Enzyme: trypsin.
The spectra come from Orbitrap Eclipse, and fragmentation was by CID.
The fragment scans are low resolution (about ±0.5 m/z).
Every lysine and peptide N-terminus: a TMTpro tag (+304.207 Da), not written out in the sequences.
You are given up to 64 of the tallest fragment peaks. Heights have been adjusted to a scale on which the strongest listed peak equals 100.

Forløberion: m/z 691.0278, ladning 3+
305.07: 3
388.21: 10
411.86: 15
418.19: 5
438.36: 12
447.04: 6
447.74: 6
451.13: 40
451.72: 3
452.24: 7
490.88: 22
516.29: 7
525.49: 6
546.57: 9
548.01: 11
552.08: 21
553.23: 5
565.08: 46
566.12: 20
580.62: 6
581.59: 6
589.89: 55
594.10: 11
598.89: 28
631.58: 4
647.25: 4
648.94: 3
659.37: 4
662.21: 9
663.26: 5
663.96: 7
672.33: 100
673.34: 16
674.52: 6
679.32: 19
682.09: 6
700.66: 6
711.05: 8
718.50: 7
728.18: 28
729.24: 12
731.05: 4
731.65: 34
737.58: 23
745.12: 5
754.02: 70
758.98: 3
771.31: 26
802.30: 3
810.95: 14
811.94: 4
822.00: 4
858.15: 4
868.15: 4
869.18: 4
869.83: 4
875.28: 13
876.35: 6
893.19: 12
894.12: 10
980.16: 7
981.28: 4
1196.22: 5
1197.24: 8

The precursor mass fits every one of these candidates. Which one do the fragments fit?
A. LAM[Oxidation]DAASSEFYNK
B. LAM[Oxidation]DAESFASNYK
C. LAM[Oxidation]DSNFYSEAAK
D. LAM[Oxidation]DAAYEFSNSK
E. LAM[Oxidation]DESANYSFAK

Choice A, LAM[Oxidation]DAASSEFYNK.

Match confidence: confident
Ions assigned: 451.13 y1 +K | 565.08 y2 +N | 728.18 y3 +Y | 875.28 y4 +F | 546.57 y6++ +SE | 589.89 y7++ +S | 418.19 b1 +L | 893.19 b6 | 447.04 b6++ | 980.16 b7 +S | 490.88 b7++ | 598.89 b9++ +SE | 672.33 b10++ +F | 754.02 b11++ +Y | 810.95 b12++ +N | 580.62 y7-H2O++ | 566.12 y2 isotope | 729.24 y3 isotope | 876.35 y4 isotope | 981.28 b7 isotope